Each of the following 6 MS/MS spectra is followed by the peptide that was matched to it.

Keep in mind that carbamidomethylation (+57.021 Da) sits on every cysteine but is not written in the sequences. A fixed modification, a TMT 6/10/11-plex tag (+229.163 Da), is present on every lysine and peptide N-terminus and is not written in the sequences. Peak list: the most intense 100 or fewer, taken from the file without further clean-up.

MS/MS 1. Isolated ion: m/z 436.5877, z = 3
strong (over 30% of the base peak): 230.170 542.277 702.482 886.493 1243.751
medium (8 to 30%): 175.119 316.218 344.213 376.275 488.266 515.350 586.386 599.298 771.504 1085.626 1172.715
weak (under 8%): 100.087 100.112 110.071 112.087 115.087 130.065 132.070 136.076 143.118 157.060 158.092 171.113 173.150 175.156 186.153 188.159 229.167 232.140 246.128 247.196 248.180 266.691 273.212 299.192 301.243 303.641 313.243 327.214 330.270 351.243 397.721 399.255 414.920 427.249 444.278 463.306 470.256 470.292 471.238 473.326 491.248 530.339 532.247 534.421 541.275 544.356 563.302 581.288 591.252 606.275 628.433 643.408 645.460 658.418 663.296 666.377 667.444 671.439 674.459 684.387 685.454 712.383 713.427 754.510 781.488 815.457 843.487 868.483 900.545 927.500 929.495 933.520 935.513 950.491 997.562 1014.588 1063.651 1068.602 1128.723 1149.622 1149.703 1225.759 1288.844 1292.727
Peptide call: NM[Oxidation]DGLRK, probability 99%
Share of listed intensity explained: 48% | Order not fixed by the main ion series: none
Marked peaks:
376.275 y1
266.691 y2++
645.460 y3
702.482 y4
344.213 b1
491.248 b2
606.275 b3
663.296 b4
515.350 y2-NH3
628.433 y3-NH3
685.454 y4-NH3
900.545 y6-CH4SO
427.249 b2-CH4SO
542.277 b3-CH4SO
599.298 b4-CH4SO
712.383 b5-CH4SO
868.483 b6-CH4SO
316.218 a1
327.214 int(GLR)
112.087 imm(R-NH3)
230.170 intact tag

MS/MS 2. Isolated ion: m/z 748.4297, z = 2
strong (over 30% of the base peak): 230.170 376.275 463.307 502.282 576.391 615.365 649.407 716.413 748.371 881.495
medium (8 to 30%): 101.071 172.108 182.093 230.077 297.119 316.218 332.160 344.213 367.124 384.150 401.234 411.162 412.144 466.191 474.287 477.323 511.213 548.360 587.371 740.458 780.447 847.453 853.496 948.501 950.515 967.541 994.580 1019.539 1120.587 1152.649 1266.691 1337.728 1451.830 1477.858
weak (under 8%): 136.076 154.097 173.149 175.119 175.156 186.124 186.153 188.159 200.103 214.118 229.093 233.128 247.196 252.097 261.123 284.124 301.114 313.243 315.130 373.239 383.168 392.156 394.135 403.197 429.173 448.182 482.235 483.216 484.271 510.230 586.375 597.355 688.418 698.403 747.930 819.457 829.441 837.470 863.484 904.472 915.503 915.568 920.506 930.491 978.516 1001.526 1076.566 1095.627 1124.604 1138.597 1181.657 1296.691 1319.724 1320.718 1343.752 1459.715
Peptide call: NGTITMTATK, probability 99%
Share of listed intensity explained: 49% | Protein: Copper-exporting P-type ATPase (copA, Q99R80) | Protein's organism: Staphylococcus aureus | Order not fixed by the main ion series: none
Marked peaks:
376.275 y1
477.323 y2
548.360 y3
649.407 y4
780.447 y5
881.495 y6
994.580 y7
1095.627 y8
1152.649 y9
344.213 b1
401.234 b2
502.282 b3
615.365 b4
716.413 b5
847.453 b6
948.501 b7
1019.539 b8
1120.587 b9
863.484 y6-H2O
484.271 b3-H2O
597.355 b4-H2O
698.403 b5-H2O
829.441 b6-H2O
930.491 b7-H2O
1001.526 b8-H2O
316.218 a1
373.239 a2
474.287 a3
587.371 a4
688.418 a5
819.457 a6
920.506 a7
230.170 intact tag

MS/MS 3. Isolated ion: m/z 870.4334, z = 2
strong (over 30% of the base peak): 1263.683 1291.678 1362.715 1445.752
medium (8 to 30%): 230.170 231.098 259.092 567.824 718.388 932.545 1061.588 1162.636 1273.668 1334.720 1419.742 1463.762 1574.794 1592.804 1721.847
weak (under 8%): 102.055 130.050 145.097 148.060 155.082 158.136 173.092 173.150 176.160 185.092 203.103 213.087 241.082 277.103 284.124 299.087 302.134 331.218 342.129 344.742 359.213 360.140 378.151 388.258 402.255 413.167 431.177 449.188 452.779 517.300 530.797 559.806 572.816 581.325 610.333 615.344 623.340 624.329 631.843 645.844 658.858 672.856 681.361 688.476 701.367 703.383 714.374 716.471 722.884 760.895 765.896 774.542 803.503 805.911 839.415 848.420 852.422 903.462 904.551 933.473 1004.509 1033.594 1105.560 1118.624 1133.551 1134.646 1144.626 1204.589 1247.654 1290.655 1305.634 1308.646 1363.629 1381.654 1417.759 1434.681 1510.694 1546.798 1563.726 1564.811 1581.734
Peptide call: EKSEETEATEE, probability 99%
Share of listed intensity explained: 78% | Protein: Small ribosomal subunit protein uS2 (rpsB, P66543) | Protein's organism: Staphylococcus aureus | Order not fixed by the main ion series: none
Marked peaks:
148.060 y1
277.103 y2
378.151 y3
449.188 y4
1381.654 y10
359.213 b1
716.471 b2
803.503 b3
932.545 b4
1061.588 b5
1162.636 b6
1291.678 b7
1362.715 b8
1463.762 b9
1592.804 b10
130.050 y1-H2O
259.092 y2-H2O
360.140 y3-H2O
431.177 y4-H2O
1144.626 b6-H2O
572.816 b6-H2O++
1273.668 b7-H2O
672.856 b8-H2O++
1445.752 b9-H2O
1574.794 b10-H2O
331.218 a1
688.476 a2
904.551 a4
1033.594 a5
1134.646 a6
1263.683 a7
1334.720 a8
1564.811 a10
145.097 int(AT-CO)
155.082 int(AT-H2O)
173.092 int(AT)
203.103 int(ET-CO)
213.087 int(ET-H2O)
231.098 int(ET)
284.124 int(TEA-H2O)
302.134 int(TEA)
703.383 int(KSEE)
102.055 imm(E)
230.170 intact tag

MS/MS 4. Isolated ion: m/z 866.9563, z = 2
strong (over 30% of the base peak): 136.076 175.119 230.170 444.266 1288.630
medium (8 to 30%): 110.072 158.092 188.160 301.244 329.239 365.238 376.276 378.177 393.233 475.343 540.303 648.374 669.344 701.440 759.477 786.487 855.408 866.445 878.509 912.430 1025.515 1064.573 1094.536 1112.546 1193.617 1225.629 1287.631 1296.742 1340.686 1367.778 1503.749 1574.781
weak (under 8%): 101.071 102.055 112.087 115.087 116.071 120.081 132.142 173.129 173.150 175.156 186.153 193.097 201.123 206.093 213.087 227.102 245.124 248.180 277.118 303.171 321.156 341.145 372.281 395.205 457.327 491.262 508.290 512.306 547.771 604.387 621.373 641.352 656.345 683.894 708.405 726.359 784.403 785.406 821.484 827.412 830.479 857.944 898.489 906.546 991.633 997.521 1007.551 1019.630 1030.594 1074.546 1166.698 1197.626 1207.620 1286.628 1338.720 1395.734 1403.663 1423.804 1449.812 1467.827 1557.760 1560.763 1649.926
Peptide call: YFEGEGLSILGYR, probability 99%
Share of listed intensity explained: 52% | Order not fixed by the main ion series: none
Marked peaks:
175.119 y1
395.205 y3
508.290 y4
621.373 y5
708.405 y6
821.484 y7
878.509 y8
1007.551 y9
1064.573 y10
1193.617 y11
1340.686 y12
393.233 b1
540.303 b2
669.344 b3
726.359 b4
855.408 b5
912.430 b6
1025.515 b7
1112.546 b8
1225.629 b9
1338.720 b10
1395.734 b11
158.092 y1-NH3
321.156 y2-NH3
378.177 y3-NH3
491.262 y4-NH3
1094.536 b8-H2O
1207.620 b9-H2O
365.238 a1
512.306 a2
641.352 a3
827.412 a5
997.521 a7
173.129 int(LS-CO)
201.123 int(LS)
277.118 int(FE)
102.055 imm(E)
112.087 imm(R-NH3)
120.081 imm(F)
136.076 imm(Y)
230.170 intact tag

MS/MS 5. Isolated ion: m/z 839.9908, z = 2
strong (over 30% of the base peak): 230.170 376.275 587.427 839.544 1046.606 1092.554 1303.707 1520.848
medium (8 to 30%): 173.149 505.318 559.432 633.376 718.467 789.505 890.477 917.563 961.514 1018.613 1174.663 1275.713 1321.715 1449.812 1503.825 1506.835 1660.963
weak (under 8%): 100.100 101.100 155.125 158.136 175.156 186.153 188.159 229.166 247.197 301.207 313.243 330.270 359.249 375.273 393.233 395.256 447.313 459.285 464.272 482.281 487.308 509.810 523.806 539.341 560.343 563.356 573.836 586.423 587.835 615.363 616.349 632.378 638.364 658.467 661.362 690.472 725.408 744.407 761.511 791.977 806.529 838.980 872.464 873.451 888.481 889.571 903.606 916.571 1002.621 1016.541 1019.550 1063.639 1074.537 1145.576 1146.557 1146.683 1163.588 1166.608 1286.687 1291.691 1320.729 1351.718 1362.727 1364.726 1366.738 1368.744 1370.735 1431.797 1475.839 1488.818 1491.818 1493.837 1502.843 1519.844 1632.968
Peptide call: KMAQEQEK, probability 99%
Share of listed intensity explained: 60% | Protein: Nucleoid-associated protein SAV0479 (SAV0479, P67262) | Protein's organism: Staphylococcus aureus | Order not fixed by the main ion series: none
Marked peaks:
376.275 y1
505.318 y2
633.376 y3
890.477 y5
961.514 y6
1092.554 y7
587.427 b1
718.467 b2
789.505 b3
917.563 b4
459.285 b4++
1046.606 b5
523.806 b5++
1174.663 b6
587.835 b6++
1303.707 b7
359.249 y1-NH3
487.308 y2-H2O
615.363 y3-H2O
616.349 y3-NH3
744.407 y4-H2O
872.464 y5-H2O
873.451 y5-NH3
1074.537 y7-H2O
1286.687 b7-NH3
559.432 a1
690.472 a2
761.511 a3
889.571 a4
1018.613 a5
1275.713 a7
230.170 intact tag

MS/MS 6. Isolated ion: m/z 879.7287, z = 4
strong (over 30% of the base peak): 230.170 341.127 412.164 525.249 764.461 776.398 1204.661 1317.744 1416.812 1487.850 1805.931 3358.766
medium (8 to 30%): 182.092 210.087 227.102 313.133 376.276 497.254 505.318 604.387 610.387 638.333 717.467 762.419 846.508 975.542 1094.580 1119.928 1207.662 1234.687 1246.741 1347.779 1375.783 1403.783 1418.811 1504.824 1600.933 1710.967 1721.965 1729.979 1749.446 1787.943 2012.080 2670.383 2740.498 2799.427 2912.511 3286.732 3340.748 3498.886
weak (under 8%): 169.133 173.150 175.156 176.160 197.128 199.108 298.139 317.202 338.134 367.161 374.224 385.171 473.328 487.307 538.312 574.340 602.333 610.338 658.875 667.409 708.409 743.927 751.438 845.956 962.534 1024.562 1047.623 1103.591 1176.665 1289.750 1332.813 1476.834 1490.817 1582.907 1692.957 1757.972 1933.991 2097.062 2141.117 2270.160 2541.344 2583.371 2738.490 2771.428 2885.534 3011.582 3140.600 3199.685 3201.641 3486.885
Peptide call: SGLSSDLKEEWDQYSKEELVEK, probability 99%
Share of listed intensity explained: 29% | Order not fixed by the main ion series: S5-D6, L7-K8
Marked peaks:
376.276 y1
505.318 y2
604.387 y3
717.467 y4
846.508 y5
1332.813 y7
1582.907 y9
1710.967 y10
2012.080 y12
2141.117 y13
2270.160 y14
2740.498 y16
3199.685 y21
317.202 b1
374.224 b2
487.307 b3
574.340 b4
776.398 b6
1246.741 b8
1375.783 b9
1504.824 b10
845.956 b11++
1805.931 b12
1933.991 b13
2097.062 b14
2541.344 b16
2670.383 b17
2799.427 b18
2912.511 b19
3011.582 b20
3140.600 b21
1692.957 y10-H2O
1347.779 a9
1476.834 a10
2771.428 a18
230.170 intact tag

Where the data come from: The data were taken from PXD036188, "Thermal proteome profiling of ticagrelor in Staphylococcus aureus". The sample was obtained from Staphylococcus aureus. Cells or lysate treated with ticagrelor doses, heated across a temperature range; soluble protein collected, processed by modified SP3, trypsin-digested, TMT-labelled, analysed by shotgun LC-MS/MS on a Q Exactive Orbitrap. Digestion protease: trypsin. Spectrometer: Q Exactive.